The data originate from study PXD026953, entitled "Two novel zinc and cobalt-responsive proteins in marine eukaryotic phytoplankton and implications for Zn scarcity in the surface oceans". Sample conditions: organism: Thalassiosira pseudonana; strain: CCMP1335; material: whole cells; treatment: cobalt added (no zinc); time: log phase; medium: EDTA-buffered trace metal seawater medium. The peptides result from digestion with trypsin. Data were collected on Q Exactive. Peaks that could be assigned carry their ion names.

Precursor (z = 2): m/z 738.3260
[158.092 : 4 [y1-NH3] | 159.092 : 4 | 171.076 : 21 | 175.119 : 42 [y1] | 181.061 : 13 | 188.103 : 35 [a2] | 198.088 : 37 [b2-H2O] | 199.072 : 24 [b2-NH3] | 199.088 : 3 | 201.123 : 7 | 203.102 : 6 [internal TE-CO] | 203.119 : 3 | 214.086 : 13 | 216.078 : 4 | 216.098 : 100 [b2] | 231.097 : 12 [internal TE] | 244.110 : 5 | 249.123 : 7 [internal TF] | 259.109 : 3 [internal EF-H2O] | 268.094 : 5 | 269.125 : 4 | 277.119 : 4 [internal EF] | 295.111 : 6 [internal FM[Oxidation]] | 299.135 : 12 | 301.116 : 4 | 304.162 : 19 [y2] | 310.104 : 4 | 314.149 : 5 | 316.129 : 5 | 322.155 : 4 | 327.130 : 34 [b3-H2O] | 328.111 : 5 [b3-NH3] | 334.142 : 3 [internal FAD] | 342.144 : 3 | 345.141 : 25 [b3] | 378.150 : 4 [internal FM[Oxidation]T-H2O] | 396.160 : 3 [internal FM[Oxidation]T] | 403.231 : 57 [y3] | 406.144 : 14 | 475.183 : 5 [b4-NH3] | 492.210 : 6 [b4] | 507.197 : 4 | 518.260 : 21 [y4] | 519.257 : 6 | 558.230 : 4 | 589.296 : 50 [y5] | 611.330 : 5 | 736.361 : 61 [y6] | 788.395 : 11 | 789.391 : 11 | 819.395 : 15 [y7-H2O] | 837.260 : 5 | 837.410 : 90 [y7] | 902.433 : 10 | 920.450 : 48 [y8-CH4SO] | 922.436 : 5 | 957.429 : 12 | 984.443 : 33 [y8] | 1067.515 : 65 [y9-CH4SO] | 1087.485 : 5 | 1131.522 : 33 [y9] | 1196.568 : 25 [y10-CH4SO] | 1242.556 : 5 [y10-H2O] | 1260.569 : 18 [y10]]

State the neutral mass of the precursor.
1474.637 Da, which is the difference m/z − 1.00728 multiplied by 2.

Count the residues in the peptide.
Residues: 12.

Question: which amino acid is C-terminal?
R, arginine.

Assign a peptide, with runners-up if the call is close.
NTEFM[Oxidation]TFADVER (0.99)

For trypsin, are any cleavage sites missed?
Missed sites: 0.

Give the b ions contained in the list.
b2, b3 and b4.

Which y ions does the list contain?
y1, y2, y3, y4, y5, y6, y7, y8, y9 and y10.